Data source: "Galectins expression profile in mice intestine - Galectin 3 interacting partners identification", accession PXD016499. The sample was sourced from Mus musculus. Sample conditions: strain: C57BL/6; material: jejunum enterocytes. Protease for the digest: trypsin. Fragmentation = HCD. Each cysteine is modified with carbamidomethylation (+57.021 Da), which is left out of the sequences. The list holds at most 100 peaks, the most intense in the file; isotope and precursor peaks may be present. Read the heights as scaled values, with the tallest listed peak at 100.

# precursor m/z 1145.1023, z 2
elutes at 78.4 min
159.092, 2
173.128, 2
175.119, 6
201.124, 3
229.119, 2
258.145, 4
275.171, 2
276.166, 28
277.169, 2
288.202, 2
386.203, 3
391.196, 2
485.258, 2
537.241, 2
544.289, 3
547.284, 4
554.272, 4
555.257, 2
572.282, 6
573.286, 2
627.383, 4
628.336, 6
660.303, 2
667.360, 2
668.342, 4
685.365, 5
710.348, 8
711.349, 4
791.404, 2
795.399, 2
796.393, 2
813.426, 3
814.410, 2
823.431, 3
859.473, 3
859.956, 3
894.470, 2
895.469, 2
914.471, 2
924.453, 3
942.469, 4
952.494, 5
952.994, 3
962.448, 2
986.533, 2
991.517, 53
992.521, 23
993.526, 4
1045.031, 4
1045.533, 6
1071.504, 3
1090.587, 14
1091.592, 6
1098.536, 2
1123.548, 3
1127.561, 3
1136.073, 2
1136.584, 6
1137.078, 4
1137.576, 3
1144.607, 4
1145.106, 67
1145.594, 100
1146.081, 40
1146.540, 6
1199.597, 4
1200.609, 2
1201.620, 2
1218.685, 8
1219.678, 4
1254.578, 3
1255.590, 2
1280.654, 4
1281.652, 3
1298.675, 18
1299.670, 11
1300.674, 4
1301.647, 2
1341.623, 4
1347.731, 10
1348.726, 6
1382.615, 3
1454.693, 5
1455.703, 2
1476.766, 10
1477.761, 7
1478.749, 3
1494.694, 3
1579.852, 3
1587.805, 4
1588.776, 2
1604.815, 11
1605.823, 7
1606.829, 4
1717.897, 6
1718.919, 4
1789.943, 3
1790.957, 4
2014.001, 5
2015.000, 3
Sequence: SLGQWLQEEKVPAIYGVDTR - 99%
Modifications: none; Molecular formula: C103H161N27O32; Calculated mass: 2288.1801 Da; Intensity explained: 56%; Backbone bonds with an ion: 17 of 19; Species: Mus musculus; Measured neutral mass: 2288.190 Da
Peak identities: [(159.092, "immonium W"), (173.128, "a2"), (175.119, "y1"), (201.124, "b2"), (258.145, "b3"), (276.166, "y2"), (277.169, "y2 M+1"), (386.203, "b4"), (391.196, "y3"), (544.289, "a5"), (547.284, "y5"), (554.272, "b5-H2O"), (555.257, "b5-NH3"), (572.282, "b5"), (573.286, "b5 M+1"), (667.360, "b6-H2O"), (668.342, "b6-NH3"), (685.365, "b6"), (710.348, "y6"), (711.349, "y6 M+1"), (796.393, "b7-NH3"), (813.426, "b7"), (823.431, "y7"), (859.473, "y15++"), (894.470, "y8"), (895.469, "y8 M+1"), (914.471, "a8"), (924.453, "b8-H2O"), (942.469, "b8"), (952.494, "y16++"), (952.994, "y16++ M+1"), (991.517, "y9"), (992.521, "y9 M+1"), (993.526, "y9 M+2"), (1045.031, "y18++"), (1045.533, "y18++ M+1"), (1071.504, "b9"), (1090.587, "y10"), (1091.592, "y10 M+1"), (1136.584, "p-NH3++"), (1137.078, "p-NH3++ M+1"), (1137.576, "p-NH3++ M+2"), (1199.597, "b10"), (1200.609, "b10 M+1"), (1201.620, "b10 M+2"), (1218.685, "y11"), (1219.678, "y11 M+1"), (1280.654, "b11-H2O"), (1281.652, "b11-H2O M+1"), (1298.675, "b11"), (1299.670, "b11 M+1"), (1300.674, "b11 M+2"), (1347.731, "y12"), (1348.726, "y12 M+1"), (1476.766, "y13"), (1477.761, "y13 M+1"), (1579.852, "b14"), (1587.805, "y14-NH3"), (1604.815, "y14"), (1605.823, "y14 M+1"), (1606.829, "y14 M+2"), (1717.897, "y15"), (2014.001, "b18"), (2015.000, "b18 M+1")]